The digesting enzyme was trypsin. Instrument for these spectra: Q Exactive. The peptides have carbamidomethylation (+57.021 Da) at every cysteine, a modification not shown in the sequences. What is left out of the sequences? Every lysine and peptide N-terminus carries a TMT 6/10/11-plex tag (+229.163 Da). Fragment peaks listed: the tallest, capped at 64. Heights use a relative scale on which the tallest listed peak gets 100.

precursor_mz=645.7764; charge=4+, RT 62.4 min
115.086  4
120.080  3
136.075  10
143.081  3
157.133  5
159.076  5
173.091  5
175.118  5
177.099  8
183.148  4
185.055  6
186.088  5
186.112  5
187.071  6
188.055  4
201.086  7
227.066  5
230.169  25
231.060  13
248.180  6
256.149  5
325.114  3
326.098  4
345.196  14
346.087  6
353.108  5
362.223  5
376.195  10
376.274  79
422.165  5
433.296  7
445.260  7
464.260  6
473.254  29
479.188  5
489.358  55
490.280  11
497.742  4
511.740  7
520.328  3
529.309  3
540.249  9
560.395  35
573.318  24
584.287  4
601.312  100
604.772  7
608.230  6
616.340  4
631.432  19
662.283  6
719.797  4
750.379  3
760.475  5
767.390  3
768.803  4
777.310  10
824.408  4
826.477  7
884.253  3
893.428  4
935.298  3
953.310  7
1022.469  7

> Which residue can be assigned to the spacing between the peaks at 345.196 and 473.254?
The spacing comes out at 128.058. That corresponds to glutamine (Q), residue mass 128.059.

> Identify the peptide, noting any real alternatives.
DQQPS[+79.9663]GS[+79.9663]EGEDDDAEAALK
Chance of being right: 99%

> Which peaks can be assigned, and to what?
| m/z | ion |
|---|---|
| 115.086 | internal AA-CO |
| 143.081 | internal AA |
| 159.076 | internal EG-CO |
| 173.091 | internal AE-CO |
| 187.071 | internal EG |
| 201.086 | internal AE |
| 230.169 | whole tag |
| 231.060 | internal DD |
| 345.196 | b1 |
| 346.087 | internal DDD |
| 376.274 | y1 |
| 445.260 | a2 |
| 473.254 | b2 |
| 489.358 | y2 |
| 560.395 | y3 |
| 573.318 | a3 |
| 584.287 | b3-NH3 |
| 601.312 | b3 |
| 631.432 | y4 |
| 760.475 | y5 |
| 767.390 | b5-H3PO4 |
| 824.408 | b6-H3PO4 |

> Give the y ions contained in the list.
y1, y2, y3, y4 and y5.

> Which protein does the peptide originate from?
THUMP domain-containing protein 1 (THUMPD1, Q9NXG2), residues 82 to 100.

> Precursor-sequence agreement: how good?
The error is +1.8 ppm, given a calculated m/z of 645.7753.